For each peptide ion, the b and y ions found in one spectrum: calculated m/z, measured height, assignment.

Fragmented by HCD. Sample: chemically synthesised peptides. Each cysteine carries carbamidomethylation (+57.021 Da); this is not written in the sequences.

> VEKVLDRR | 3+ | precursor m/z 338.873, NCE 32
166.114		13 y2^2+
175.119		22 y1
229.118		4 b2
280.169		5 y4^2+
331.220		22 y2
357.213		4 b3
446.247		3 y3
458.272		100 y7^2+
559.331		3 y4

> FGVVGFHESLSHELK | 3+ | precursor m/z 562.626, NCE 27
147.113		3 y1
205.097		34 b2
260.197		8 y2
304.166		23 b3
389.239		2 y3
403.234		3 b4
526.298		2 y4
540.278		12 y9^2+
613.330		4 y5
613.812		7 y10^2+
642.323		64 y11^2+
691.857		100 y12^2+
713.841		4 b13^2+
726.414		2 y6
741.391		43 y13^2+
769.902		86 y14^2+
813.446		5 y7
942.489		5 y8
1079.548		2 y9

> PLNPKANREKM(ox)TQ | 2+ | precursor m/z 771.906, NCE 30
211.144		42 b2
248.124		5 y2
325.187		100 b3
561.290		11 y9^2+
574.830		16 b10^2+
609.817		58 y10^2+
621.372		5 b6
648.348		16 b11^2+
666.838		89 y11^2+
698.872		26 b12^2+
723.380		21 y12^2+
922.441		11 y7
993.478		21 y8
1020.559		5 b9
1121.573		5 y9
1148.653		11 b10
1218.626		74 y10
1332.669		16 y11

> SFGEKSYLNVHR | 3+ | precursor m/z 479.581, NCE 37
156.593		5 y2^2+
175.119		77 y1
206.127		5 y3^2+
235.108		23 b2
263.148		4 y4^2+
292.129		8 b3
312.178		52 y2
319.690		3 y5^2+
401.222		2 y6^2+
411.246		42 y3
421.172		4 b4
444.738		2 y7^2+
508.785		17 y8^2+
525.289		97 y4
549.267		6 b5
601.817		10 y10^2+
636.299		11 b6
638.373		43 y5
675.352		3 y11^2+
799.362		10 b7
801.437		46 y6
888.469		100 y7
912.446		2 b8
1016.564		11 y8

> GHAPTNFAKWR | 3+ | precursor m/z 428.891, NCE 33
175.119		25 y1
195.088		100 b2
245.150		3 y3^2+
266.125		42 b3
280.669		4 y4^2+
354.203		7 y5^2+
361.198		32 y2
363.178		3 b4
411.224		5 y6^2+
461.748		9 y7^2+
464.225		5 b5
489.293		35 y3
510.275		28 y8^2+
545.793		12 y9^2+
560.330		37 y4
578.268		12 b6
707.399		15 y5
725.337		3 b7
821.442		14 y6
922.489		16 y7
1019.542		1 y8

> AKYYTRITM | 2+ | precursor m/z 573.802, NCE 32
150.058		3 y1
200.139		19 b2
251.106		3 y2
363.203		8 b3
392.211		1 b6^2+
520.291		2 y4
538.284		10 y8^2+
621.339		13 y5
783.415		2 b6
784.402		45 y6
896.499		2 b7
947.466		100 y7

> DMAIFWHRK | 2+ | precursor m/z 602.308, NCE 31
147.113		35 y1
247.075		50 b2
303.214		9 y2
318.112		80 b3
387.214		9 y5^2+
431.196		10 b4
440.273		9 y3
443.756		11 y6^2+
479.275		20 y7^2+
626.352		41 y4
773.421		100 y5
886.505		23 y6
957.542		32 y7
1057.504		34 b8

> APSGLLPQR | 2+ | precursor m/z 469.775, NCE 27
169.097		19 b2
175.119		4 y1
256.129		7 b3
257.161		1 y4^2+
313.151		4 b4
385.730		1 y7^2+
400.230		46 y3
426.235		10 b5
434.256		100 y8^2+
513.314		32 y4
539.319		9 b6
626.398		8 y5
683.420		28 y6
770.452		71 y7
867.505		4 y8

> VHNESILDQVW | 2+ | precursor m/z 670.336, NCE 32
205.097		90 y1
237.135		29 b2
304.166		34 y2
351.178		15 b3
397.214		8 b7^2+
454.727		24 b8^2+
480.220		24 b4
518.757		5 b9^2+
567.252		33 b5
680.336		100 b6
793.420		67 b7
908.447		69 b8
1036.506		85 b9
1135.574		21 b10

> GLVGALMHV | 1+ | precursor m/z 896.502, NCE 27
255.145		98 y2
270.181		2 b3
327.203		1 b4
386.186		63 y3
398.240		18 b5
499.270		25 y4
511.324		38 b6
570.307		8 y5
627.328		37 y6
642.364		33 b7
726.397		21 y7
779.423		100 b8
839.481		2 y8

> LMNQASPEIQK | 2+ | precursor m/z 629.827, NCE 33
147.113		60 y1
245.132		32 b2
275.171		42 y2
359.175		14 b3
388.255		30 y3
487.233		8 b4
517.298		6 y4
558.270		8 b5
573.285		44 y10^2+
614.351		100 y5
645.302		6 b6
701.383		70 y6
772.420		76 y7
900.479		18 y8
1014.521		42 y9
1145.562		8 y10

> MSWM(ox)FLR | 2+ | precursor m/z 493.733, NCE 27
175.119		15 y1
219.080		28 b2
288.203		9 y2
384.697		51 y5^2+
405.159		4 b3
428.213		17 y6^2+
435.271		33 y3
552.195		3 b4
582.307		52 y4
699.263		1 b5
768.386		69 y5
855.418		100 y6